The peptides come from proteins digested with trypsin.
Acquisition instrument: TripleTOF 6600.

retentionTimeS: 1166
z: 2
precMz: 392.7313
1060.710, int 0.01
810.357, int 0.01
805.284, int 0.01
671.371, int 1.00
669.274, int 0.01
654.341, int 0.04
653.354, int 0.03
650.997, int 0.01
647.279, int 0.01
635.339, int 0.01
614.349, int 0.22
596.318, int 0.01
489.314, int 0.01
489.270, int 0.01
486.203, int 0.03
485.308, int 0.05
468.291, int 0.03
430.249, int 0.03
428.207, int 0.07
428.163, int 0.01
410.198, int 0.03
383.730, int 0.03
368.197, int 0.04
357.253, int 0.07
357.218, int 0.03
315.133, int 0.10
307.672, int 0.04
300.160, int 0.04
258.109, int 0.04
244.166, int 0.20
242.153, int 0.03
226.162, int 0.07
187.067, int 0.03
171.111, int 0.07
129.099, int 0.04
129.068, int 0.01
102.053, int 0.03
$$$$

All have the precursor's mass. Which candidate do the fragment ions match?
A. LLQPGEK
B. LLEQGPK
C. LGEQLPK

C fits best. For the b and y ions, the match counts are 1 for A, 2 for B and 8 for C.

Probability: 0.99
Interpreted peaks:
- 171.111: b2
- 244.166: y2
- 258.109: int. EQ
- 300.160: b3
- 357.253: y3
- 383.730: prec-H2O 2+
- 410.198: b4-H2O
- 428.207: b4
- 468.291: y4-NH3
- 485.308: y4
- 614.349: y5
- 653.354: y6-H2O
- 654.341: y6-NH3
- 671.371: y6